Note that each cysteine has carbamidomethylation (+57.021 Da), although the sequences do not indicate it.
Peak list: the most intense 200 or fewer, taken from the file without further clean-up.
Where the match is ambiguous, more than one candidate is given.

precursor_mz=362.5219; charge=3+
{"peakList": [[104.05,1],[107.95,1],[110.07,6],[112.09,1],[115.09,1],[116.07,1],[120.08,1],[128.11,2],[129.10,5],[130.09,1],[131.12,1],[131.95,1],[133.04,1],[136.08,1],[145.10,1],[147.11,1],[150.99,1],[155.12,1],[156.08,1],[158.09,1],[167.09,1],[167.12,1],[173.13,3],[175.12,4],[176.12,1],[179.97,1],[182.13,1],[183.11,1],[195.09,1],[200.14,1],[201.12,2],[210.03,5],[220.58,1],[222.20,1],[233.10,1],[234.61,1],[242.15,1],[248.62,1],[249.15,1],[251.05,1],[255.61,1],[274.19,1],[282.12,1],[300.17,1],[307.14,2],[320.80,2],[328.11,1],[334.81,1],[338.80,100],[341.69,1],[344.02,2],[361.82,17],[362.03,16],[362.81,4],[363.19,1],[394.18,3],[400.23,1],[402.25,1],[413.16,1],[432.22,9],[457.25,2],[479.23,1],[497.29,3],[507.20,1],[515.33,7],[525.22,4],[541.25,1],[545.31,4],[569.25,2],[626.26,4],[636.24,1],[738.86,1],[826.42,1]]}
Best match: KMSGHLGAER
Confidence: highly likely, 90%
Modified residues: none | Precursor error: -0.8 ppm | Matched intensity: 12% | Cleavages seen: 6 of 9 | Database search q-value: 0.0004 | Stretches of unproven order: S3-G4, G7-E9
Ions assigned: 104.05 (immonium M) | 110.07 (immonium H) | 112.09 (immonium R-NH3) | 158.09 (y1-NH3) | 175.12 (y1) | 176.12 (y1+i) | 341.69 (y6(2+)) | 432.22 (y4) | 479.23 (y9(2+)) | 541.25 (b5) | 545.31 (y5) | 826.42 (y8)

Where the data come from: Proteolysis was carried out with trypsin. The instrument used was Orbitrap Fusion. Fragment peaks have been charge-reduced to 1+ wherever their charge could be determined.